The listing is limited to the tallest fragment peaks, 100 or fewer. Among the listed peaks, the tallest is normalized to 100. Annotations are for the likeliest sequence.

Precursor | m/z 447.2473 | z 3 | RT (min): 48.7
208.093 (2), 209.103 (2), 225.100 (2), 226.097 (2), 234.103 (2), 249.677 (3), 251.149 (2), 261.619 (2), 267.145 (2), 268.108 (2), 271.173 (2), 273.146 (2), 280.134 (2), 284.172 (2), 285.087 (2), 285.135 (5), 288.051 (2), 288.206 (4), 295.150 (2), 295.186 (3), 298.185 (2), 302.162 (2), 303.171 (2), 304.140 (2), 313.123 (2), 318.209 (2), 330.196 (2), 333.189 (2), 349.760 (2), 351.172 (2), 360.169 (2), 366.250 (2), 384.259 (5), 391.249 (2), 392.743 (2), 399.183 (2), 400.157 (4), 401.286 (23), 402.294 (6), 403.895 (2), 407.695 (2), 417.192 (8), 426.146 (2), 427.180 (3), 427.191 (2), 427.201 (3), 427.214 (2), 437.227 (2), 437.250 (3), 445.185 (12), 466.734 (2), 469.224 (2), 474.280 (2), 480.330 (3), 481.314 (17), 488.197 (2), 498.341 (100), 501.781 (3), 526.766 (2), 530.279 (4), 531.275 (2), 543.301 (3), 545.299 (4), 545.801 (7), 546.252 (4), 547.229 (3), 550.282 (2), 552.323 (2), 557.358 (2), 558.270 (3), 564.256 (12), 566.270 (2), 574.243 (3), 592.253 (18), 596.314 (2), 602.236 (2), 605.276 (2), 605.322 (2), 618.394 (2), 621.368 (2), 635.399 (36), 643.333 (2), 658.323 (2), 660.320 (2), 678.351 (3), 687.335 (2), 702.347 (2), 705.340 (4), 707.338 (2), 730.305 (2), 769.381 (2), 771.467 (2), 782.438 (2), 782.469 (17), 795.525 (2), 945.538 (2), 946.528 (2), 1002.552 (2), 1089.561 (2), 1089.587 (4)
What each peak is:
498.341,y(4)
635.399,y(5)
401.286,y(3)
481.314,y(4)-NH3
782.469,y(6)
445.185,int HSGY
285.135,int FH
384.259,y(3)-NH3
288.206,y(2)
705.340,b(6)
545.299,y(9)++
1089.587,y(9)
501.781,y(8)++
558.270,b(5)
249.677,y(4)++
480.330,y(4)-H2O
251.149,b(2)
318.209,y(5)++
271.173,y(2)-NH3
605.322,y(10)-NH3++
526.766,b(9)++
225.100,int HS
687.335,b(6)-H2O
1002.552,y(8)
945.538,y(7)
Top candidate: LHSGYFHPLLR - very strong
Formula: C64H94N18O14
Calculated monoisotopic mass: 1338.7197 Da
Mass error: +0.3 ppm
Explained intensity: 57%
Cleavages seen: 8 of 10
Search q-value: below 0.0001
Source protein: Delta-aminolevulinic acid dehydratase (ALAD, P13716)
Location: 7-17
Protein's organism: Homo sapiens
Peptide ends: one end was not made by the enzyme
Order not shown by the fragments: L1-H2, L10-R11

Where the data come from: The biological source of the sample is Homo sapiens. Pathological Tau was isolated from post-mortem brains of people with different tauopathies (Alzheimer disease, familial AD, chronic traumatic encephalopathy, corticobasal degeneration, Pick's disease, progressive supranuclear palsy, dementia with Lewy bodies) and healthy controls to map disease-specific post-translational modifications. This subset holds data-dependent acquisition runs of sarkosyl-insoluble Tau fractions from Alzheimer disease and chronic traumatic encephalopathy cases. The sample: material: cerebral cortex; clinical group: chronic traumatic encephalopathy; extract: sarkosyl-insoluble fraction. Cleaved with trypsin. The measurements were made on timsTOF Pro.